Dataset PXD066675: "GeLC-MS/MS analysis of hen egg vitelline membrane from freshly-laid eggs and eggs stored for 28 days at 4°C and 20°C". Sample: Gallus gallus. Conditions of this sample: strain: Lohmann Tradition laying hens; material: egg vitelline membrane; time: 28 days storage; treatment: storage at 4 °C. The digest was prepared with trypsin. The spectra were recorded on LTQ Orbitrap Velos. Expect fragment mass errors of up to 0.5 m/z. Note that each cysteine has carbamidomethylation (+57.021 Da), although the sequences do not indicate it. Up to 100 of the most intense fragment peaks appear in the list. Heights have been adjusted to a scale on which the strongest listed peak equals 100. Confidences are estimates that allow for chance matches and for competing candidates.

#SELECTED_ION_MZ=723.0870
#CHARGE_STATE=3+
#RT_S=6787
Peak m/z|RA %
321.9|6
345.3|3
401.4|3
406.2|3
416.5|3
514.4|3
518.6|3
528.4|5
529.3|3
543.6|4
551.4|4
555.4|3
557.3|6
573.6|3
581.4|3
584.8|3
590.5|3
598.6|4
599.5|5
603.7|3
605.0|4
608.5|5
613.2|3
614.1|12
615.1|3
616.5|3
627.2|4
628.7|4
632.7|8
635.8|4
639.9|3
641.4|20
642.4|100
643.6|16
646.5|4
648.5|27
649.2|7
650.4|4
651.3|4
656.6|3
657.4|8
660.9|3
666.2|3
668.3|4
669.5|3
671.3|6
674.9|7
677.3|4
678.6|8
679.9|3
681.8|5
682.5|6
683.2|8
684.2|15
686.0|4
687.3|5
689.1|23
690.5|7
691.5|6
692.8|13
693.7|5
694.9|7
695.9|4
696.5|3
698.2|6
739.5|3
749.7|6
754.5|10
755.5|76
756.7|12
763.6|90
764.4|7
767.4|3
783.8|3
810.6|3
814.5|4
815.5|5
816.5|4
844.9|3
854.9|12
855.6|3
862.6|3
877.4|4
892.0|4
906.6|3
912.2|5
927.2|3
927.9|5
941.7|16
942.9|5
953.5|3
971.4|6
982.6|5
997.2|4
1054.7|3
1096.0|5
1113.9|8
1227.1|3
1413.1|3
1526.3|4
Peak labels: 345.3 [y3], 642.4 [y6], 755.5 [y7], 941.7 [y9], 1054.7 [y10], 401.4 [b4], 814.5 [b8], 1113.9 [b10], 614.1 [b11²⁺], 657.4 [b12²⁺], 763.6 [b14²⁺], 912.2 [b17²⁺], 997.2 [b19²⁺], 682.5 [b7-NH3], 648.5 [b12-H2O²⁺], 754.5 [b14-H2O²⁺], 643.6 [y6 isotope], 756.7 [y7 isotope]
Best hit: ITSVKVADLWLSVIPEAGLR
Certainty: 99%
Alternatives: none
Monoisotopic mass: 2166.2412 Da
Error: -1.0 ppm
Share of listed intensity explained: 50%
Bonds covered: 9 of 19
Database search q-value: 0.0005
Measured neutral mass: 2166.239 Da
Stretches of unproven order: I1-V4, K5-D8, L9-W10, P15-A17, G18-L19